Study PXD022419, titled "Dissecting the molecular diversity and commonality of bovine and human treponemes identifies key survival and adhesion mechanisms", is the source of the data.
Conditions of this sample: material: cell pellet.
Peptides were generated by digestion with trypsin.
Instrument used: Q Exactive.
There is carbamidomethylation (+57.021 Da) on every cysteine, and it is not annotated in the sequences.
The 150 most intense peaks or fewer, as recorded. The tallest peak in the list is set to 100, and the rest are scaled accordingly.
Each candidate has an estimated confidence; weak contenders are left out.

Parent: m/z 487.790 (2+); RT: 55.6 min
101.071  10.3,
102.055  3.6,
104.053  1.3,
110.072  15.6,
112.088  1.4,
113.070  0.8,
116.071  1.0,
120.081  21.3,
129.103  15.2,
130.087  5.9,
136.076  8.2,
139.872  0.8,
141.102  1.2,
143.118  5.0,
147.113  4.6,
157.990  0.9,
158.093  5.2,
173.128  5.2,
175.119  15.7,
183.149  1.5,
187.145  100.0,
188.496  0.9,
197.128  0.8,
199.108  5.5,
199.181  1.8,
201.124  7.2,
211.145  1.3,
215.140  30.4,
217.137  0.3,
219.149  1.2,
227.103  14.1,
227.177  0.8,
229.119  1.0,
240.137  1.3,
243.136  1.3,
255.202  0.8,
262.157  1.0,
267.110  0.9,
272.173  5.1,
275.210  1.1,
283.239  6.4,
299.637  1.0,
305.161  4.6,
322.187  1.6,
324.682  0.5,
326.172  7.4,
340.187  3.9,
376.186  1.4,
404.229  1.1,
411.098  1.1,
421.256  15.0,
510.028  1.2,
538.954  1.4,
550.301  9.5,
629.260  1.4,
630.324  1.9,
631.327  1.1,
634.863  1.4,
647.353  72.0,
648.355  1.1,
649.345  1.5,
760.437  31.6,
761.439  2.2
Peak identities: 175.119 (y1 +R), 322.187 (y2 +F), 421.256 (y3 +V), 550.301 (y4 +E), 647.353 (y5 +P), 760.437 (y6 +L), 215.140 (b2 +TI), 158.093 (y1-NH3), 305.161 (y2-NH3), 404.229 (y3-NH3), 630.324 (y5-NH3), 197.128 (b2-H2O), 187.145 (a2), 183.149 (LP-CO internal), 199.108 (PE-CO internal), 199.181 (IL-CO internal), 201.124 (EV-CO internal), 211.145 (LP internal), 227.103 (PE internal), 227.177 (IL internal), 229.119 (EV internal), 326.172 (PEV internal), 340.187 (LPE internal), 376.186 (EVF internal), 102.055 (E immonium), 112.088 (R-NH3 immonium), 120.081 (F immonium), 631.327 (y5-NH3 M+1), 648.355 (y5 M+1), 761.439 (y6 M+1)
Proposed sequence: TILPEVFR
ID confidence: 99%
Mods: none
Elemental formula: C46H75N11O12
Calculated mass: 973.5597 Da
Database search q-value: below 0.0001
Source protein: Flagellar motor switch protein FliG (FUT82_13045, A0A0B7GRG0)
Location: 184-191